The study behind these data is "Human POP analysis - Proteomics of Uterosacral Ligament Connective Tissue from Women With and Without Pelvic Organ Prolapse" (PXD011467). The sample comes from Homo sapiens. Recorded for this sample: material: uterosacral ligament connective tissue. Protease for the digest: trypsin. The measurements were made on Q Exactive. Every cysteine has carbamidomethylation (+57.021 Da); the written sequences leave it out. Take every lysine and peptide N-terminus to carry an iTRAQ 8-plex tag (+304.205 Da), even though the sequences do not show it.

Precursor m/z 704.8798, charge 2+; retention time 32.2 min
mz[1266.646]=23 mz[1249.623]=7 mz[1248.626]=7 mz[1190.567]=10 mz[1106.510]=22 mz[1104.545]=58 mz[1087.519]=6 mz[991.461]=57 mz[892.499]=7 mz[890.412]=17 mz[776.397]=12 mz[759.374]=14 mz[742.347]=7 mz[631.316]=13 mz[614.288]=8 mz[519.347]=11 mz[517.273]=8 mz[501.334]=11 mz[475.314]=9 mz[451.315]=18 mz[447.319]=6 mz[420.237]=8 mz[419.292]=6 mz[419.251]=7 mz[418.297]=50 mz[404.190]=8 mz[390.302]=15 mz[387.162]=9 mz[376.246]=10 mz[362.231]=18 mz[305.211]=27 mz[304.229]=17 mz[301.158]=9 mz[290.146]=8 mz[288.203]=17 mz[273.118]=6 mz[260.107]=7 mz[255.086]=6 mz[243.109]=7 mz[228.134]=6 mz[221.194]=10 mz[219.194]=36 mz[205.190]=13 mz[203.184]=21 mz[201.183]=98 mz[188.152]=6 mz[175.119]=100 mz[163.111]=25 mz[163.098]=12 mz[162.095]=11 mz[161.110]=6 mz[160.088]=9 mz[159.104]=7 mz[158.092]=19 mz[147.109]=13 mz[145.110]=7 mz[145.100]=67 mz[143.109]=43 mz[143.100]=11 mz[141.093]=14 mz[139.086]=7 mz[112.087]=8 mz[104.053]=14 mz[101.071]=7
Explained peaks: 175.119 = y1+ +R; 290.146 = y2+ +D; 404.190 = y3+ +N; 517.273 = y4+ +L; 631.316 = y5+ +N; 759.374 = y6+ +Q; 890.412 = y7+ +M; 991.461 = y8+ +T; 418.297 = b1+ +I; 519.347 = b2+ +T; 158.092 = y1-NH3+; 273.118 = y2-NH3+; 387.162 = y3-NH3+; 614.288 = y5-NH3+; 742.347 = y6-NH3+; 501.334 = b2-H2O+; 390.302 = a1+; 101.071 = Imm-Q; 104.053 = Imm-M; 112.087 = Imm-R-NH3; 305.211 = cleaved tag
Likeliest peptide: ITMQNLNDR
ID confidence: more likely than not
Alternative assignments: LTMQNLNDR (less likely)
Leucine and isoleucine cannot be told apart here.
Neutral mass: 1407.745 Da